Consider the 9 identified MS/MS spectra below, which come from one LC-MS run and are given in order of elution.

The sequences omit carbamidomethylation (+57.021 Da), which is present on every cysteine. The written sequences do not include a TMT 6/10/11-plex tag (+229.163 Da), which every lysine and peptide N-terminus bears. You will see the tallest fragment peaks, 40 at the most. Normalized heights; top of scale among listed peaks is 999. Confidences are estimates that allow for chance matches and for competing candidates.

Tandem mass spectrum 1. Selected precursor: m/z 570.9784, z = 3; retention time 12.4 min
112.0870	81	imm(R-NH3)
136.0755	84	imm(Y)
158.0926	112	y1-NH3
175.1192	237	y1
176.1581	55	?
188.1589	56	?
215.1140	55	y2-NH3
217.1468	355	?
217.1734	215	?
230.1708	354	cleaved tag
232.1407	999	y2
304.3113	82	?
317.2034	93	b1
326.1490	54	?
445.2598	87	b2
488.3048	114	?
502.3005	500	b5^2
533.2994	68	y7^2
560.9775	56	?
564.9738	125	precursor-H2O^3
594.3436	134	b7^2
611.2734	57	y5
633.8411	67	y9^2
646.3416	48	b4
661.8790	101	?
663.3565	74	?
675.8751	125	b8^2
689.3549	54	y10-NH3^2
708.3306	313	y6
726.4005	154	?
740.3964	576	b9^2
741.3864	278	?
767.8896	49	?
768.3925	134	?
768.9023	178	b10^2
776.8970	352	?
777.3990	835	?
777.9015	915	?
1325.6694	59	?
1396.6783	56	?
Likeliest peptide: SQSNKPSYEGR (prob. 0.99)
Calculated mass: 1709.9102 Da; Share of listed intensity explained: 52%; Observed mass: 1709.913 Da

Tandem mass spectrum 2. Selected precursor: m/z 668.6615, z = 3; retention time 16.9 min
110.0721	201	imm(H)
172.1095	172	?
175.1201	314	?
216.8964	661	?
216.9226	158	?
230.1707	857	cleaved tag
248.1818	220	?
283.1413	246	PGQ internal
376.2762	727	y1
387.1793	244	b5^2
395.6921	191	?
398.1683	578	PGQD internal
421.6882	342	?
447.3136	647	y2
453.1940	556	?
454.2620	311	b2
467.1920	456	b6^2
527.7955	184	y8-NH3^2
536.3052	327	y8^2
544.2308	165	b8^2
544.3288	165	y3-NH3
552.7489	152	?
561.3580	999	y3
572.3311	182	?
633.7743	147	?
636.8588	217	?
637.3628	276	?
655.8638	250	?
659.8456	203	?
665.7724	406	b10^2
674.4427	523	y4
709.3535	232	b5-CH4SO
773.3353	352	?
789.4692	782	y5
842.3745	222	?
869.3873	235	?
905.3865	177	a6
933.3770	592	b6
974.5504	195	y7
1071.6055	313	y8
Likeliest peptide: SHGM[Oxidation]DCPGQDLNAK (prob. 0.99)
Calculated mass: 2002.9606 Da; Share of listed intensity explained: 66%; Observed mass: 2002.963 Da

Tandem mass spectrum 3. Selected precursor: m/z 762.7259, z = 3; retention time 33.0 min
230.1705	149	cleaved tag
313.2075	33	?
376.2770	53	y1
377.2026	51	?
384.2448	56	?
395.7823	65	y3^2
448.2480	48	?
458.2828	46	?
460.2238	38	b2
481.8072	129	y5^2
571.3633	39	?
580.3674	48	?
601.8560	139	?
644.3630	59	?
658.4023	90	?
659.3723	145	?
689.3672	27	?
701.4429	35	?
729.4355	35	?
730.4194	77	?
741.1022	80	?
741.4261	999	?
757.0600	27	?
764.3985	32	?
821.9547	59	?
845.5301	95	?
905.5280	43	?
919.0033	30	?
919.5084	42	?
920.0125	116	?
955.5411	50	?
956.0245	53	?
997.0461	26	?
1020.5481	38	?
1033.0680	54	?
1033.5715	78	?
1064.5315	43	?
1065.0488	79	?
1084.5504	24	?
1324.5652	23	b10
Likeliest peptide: DDGSTMMEIDGDKGK (prob. 0.90)
Calculated mass: 2285.1488 Da; Share of listed intensity explained: 14%; Observed mass: 2285.156 Da

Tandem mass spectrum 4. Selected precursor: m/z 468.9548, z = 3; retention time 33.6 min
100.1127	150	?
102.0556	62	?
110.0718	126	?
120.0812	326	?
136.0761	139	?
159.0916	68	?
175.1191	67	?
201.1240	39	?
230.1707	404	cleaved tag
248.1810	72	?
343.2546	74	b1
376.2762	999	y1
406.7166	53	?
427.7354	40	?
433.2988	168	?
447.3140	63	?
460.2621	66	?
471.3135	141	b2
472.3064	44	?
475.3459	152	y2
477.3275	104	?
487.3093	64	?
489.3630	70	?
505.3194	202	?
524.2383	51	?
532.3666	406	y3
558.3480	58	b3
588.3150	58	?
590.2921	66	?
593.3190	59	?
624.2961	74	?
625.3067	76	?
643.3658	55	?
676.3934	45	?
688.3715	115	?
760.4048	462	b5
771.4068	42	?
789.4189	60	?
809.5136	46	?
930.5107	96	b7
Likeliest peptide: LQSSDLGVK (prob. 0.99)
Calculated mass: 1403.8390 Da; Share of listed intensity explained: 51%; Observed mass: 1403.843 Da

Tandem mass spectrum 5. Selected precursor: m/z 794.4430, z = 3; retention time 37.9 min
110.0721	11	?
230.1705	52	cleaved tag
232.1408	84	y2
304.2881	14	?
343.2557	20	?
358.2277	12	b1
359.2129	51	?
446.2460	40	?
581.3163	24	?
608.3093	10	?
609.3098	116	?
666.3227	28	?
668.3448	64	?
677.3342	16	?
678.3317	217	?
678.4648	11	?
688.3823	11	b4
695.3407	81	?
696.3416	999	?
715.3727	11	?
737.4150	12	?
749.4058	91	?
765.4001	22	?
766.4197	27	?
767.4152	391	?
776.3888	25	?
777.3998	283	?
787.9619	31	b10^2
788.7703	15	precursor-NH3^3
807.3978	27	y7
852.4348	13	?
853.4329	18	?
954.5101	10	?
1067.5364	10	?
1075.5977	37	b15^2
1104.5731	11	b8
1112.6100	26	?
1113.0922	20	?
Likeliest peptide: QTTQISSELKPYVTDGR (prob. 0.90)
Calculated mass: 2380.3004 Da; Share of listed intensity explained: 9%; Observed mass: 2380.307 Da

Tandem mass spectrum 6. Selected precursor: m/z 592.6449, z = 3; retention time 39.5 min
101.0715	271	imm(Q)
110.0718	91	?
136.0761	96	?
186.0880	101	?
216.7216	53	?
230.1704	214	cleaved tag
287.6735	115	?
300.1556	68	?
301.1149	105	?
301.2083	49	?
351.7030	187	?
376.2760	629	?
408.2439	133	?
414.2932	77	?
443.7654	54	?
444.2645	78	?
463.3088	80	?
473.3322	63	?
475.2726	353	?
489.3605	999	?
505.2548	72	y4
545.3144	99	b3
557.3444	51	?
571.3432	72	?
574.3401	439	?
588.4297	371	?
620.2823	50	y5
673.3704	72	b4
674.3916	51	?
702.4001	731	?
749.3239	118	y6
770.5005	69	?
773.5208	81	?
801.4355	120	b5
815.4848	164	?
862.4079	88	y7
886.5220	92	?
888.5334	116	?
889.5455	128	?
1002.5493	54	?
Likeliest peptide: VSEQQLLEDCGIR (prob. 0.90)
Calculated mass: 1774.9086 Da; Share of listed intensity explained: 16%; Observed mass: 1774.913 Da

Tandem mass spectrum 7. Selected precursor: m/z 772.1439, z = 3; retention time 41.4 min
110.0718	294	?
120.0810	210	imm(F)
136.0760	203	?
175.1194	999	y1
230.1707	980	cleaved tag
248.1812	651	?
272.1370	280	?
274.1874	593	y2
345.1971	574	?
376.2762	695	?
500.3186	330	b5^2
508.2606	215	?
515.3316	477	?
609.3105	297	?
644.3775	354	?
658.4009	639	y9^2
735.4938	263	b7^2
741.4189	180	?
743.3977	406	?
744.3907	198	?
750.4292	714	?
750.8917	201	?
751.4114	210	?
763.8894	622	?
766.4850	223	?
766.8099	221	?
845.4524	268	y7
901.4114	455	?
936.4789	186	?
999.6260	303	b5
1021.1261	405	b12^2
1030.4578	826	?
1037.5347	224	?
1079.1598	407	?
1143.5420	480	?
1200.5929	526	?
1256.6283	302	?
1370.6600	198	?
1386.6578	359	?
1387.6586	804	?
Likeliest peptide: LSKPDLKPFTPEVR (prob. 0.90)
Calculated mass: 2313.4029 Da; Share of listed intensity explained: 30%; Observed mass: 2313.410 Da
Probable co-eluting peptide: DYTYEELLNR (2+, m/z 772.89): b2 508.2606, y4 515.3316, b3 609.3105, y5 644.3775, b5 901.4114, y7 936.4789, b6 1030.4578, y8 1037.5347, b7 1143.5420, y9 1200.5929, b8 1256.6283

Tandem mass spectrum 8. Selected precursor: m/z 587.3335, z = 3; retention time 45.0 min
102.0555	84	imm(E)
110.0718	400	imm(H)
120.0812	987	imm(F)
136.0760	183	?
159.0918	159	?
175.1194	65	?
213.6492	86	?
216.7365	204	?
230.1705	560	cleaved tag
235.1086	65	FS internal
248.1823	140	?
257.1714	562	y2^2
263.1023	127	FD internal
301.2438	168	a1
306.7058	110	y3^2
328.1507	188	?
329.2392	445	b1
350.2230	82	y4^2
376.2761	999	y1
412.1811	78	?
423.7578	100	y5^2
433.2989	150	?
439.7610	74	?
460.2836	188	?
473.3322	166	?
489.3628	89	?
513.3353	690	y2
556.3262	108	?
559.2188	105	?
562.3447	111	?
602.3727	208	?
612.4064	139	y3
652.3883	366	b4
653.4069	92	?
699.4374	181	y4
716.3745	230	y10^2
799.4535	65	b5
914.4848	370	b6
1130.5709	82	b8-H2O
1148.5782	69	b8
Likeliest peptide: VPPEFDFSVHK (prob. 0.99)
Calculated mass: 1758.9711 Da; Share of listed intensity explained: 74%; Observed mass: 1758.979 Da

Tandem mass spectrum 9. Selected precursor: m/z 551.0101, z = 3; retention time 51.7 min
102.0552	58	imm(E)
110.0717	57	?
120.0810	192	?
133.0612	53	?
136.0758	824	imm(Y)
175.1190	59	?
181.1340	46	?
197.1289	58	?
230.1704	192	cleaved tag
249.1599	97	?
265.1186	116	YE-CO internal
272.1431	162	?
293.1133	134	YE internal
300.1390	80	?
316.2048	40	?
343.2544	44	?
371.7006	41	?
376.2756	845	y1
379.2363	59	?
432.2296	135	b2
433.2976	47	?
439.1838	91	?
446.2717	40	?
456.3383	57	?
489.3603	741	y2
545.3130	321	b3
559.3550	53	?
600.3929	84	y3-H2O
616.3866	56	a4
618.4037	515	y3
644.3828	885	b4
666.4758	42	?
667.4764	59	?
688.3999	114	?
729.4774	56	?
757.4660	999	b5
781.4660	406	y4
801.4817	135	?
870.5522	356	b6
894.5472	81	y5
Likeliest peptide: SDLVLLYELK (prob. 0.99)
Calculated mass: 1650.0010 Da; Share of listed intensity explained: 80%; Observed mass: 1650.008 Da

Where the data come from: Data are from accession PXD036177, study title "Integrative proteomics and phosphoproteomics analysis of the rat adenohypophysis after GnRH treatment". The biological source of the sample is Rattus norvegicus. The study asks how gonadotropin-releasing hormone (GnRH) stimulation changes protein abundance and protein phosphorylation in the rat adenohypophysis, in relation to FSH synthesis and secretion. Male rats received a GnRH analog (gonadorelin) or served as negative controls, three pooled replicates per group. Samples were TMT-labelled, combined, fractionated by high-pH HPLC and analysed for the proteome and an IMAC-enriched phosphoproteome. Sample details: material: adenohypophysis; multiplexed conditions: negative control and GnRH (gonadorelin) treated. Proteolysis was carried out with trypsin. These are HCD spectra acquired on Q Exactive HF.